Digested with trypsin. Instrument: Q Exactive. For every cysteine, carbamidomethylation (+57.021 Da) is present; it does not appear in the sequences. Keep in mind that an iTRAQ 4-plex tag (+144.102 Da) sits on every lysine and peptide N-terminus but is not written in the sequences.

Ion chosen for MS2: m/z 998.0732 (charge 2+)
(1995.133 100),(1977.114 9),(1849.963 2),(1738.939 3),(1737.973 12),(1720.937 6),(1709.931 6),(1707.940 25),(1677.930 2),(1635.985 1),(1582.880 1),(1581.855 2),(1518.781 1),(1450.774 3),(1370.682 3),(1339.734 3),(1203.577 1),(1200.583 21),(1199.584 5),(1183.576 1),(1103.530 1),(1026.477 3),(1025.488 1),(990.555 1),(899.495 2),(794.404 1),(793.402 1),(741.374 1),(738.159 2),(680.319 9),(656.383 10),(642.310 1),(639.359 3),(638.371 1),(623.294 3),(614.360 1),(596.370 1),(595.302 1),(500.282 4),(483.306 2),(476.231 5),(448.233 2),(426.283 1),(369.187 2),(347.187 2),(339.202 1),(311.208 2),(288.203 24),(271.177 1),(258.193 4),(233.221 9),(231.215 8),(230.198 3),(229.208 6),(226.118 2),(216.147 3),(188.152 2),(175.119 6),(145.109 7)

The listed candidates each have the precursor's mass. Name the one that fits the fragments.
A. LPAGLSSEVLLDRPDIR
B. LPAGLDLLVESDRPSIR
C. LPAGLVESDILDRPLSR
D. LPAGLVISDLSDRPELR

Option A: LPAGLSSEVLLDRPDIR. Matched fragment ions of the b and y series: 9 for A, 7 for B, 5 for C and 7 for D.

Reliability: 0.99
Explained peaks: 145.11 -> whole tag, 175.12 -> y1, 226.12 -> int PAG, 230.20 -> a1, 258.19 -> b1, 271.18 -> y2-17, 288.20 -> y2, 339.20 -> int PAGL, 369.19 -> int DRP, 426.28 -> b3, 483.31 -> b4, 500.28 -> y4, 638.37 -> y5-18, 639.36 -> y5-17, 656.38 -> y5, 899.50 -> b8, 1707.94 -> b15, 1720.94 -> y16-17, 1995.13 -> parent
Likely co-fragmented peptide: AMEFGLPPTGGCGIGIDR, charge 2, m/z 996.49; its peaks: 347.19 -> b2, 476.23 -> b3, 623.29 -> b4, 680.32 -> b5, 793.40 -> b6, 1199.58 -> y12